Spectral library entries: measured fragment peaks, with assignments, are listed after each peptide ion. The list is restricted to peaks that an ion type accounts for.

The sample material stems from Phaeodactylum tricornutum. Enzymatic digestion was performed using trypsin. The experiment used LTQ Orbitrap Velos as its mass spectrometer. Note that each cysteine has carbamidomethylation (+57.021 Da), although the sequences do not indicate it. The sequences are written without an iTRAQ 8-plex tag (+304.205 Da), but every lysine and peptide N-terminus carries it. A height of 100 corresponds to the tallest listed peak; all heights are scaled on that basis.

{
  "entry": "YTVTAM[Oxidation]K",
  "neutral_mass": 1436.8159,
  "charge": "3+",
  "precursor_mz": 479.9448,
  "MZ": [569.321, 451.315, 468.273, 551.310, 598.350, 668.388, 534.352, 299.679, 751.426, 267.680, 770.436, 305.211, 605.391, 303.199, 769.436, 706.436, 650.378, 335.198, 145.097, 840.475, 440.278, 173.092, 640.393, 136.075, 173.128, 183.112, 541.325, 458.613, 201.123, 822.467],
  "relInt": [100, 86, 81, 65, 60, 56, 42, 36, 31, 30, 29, 27, 26, 22, 21, 21, 19, 14, 14, 13, 12, 12, 9, 8, 8, 7, 7, 6, 6, 6],
  "assignment": ["b2", "y1", "b1", "b2-H2O", "y2", "b3", "y2-CH4SO", "y2 2+", "b4-H2O", "y2-CH4SO 2+", "y4", "whole tag", "y3-CH4SO", "y3-CH4SO 2+", "b4", "y4-CH4SO", "b3-H2O", "y3 2+", "internal TA-CO", "b5", "a1", "internal TA", "a3", "imm. Y", "internal TV-CO", "internal TV-H2O", "a2", "prec-CH4SO 3+", "internal TV", "b5-H2O"]
}
Confidence in the match: very strong

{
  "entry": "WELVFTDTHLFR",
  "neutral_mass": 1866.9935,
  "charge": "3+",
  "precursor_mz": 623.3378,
  "MZ": [620.331, 733.415, 1036.520, 889.453, 673.377, 832.483, 788.405, 491.288, 1135.588, 572.329, 175.119, 435.271, 110.071, 305.210, 518.764, 102.055, 322.187, 445.231, 337.192, 705.418, 159.092, 286.669, 592.338, 1018.507, 1248.667, 394.705, 463.295, 455.189, 804.489, 243.135, 239.113, 871.444],
  "relInt": [100, 77, 71, 47, 37, 30, 28, 23, 18, 18, 17, 15, 12, 12, 10, 10, 9, 9, 8, 8, 7, 7, 7, 6, 5, 5, 4, 3, 3, 3, 3, 3],
  "assignment": ["b2", "b3", "y8", "y7", "y5", "b4", "y6", "b1", "y9", "y4", "y1", "y3", "imm. H", "whole tag", "y8 2+", "imm. E", "y2", "y7 2+", "y5 2+", "a3", "imm. W", "y4 2+", "a2", "y8-H2O", "y10", "y6 2+", "a1", "internal TDTH", "a4", "internal EL", "internal TH", "y7-H2O"]
}
Confidence in the match: very strong

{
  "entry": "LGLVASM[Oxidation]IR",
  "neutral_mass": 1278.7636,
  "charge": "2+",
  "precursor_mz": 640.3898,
  "MZ": [798.483, 175.119, 418.294, 608.389, 475.316, 588.401, 305.210, 628.378, 529.309, 158.092, 687.465, 288.203, 271.175, 741.459, 862.470, 112.087, 390.300, 758.505],
  "relInt": [100, 81, 57, 42, 33, 31, 31, 25, 22, 21, 17, 16, 16, 15, 15, 14, 13, 13],
  "assignment": ["y8-CH4SO", "y1", "b1", "prec-CH4SO 2+", "b2", "b3", "whole tag", "y6-CH4SO", "y5-CH4SO", "y1-NH3", "b4", "y2", "y2-NH3", "y7-CH4SO", "y8", "imm. R-NH3", "a1", "b5"]
}
Confidence in the match: very strong